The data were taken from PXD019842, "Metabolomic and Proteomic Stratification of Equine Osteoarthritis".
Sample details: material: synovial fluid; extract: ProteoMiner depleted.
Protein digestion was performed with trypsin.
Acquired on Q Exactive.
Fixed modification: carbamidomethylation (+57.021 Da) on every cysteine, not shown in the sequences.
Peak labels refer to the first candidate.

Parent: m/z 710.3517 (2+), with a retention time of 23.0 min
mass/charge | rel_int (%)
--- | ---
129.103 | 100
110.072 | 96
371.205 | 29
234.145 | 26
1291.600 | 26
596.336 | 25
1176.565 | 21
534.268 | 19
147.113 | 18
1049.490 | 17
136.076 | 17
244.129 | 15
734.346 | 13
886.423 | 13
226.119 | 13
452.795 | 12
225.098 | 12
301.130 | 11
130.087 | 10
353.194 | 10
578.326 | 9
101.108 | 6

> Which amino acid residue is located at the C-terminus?
It is lysine (K).

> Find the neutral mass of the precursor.
1418.689 Da, calculated as (m/z − 1.00728) × 2.

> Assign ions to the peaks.
- y1 +K, 147.113
- y2 +S, 234.145
- y3 +H, 371.205
- y4 +Y, 534.268
- y6 +AE, 734.346
- y12, 1176.565
- y13 +D, 1291.600
- b2 +KD, 244.129
- b10, 886.423
- b11 +Y, 1049.490
- y1-H2O, 129.103
- y1-NH3, 130.087
- y3-H2O, 353.194
- b2-H2O, 226.119
- a1, 101.108
- int(HS), 225.098
- int(YH), 301.130
- imm. H, 110.072
- imm. Y, 136.076

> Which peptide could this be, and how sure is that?
KDGGGASLAEYHSK (99%)

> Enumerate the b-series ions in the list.
b2, b10 and b11.

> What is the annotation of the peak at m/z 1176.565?
mz=1176.565; ion=y12; description=the last 12 residues (GGGASLAEYHSK), charge 1+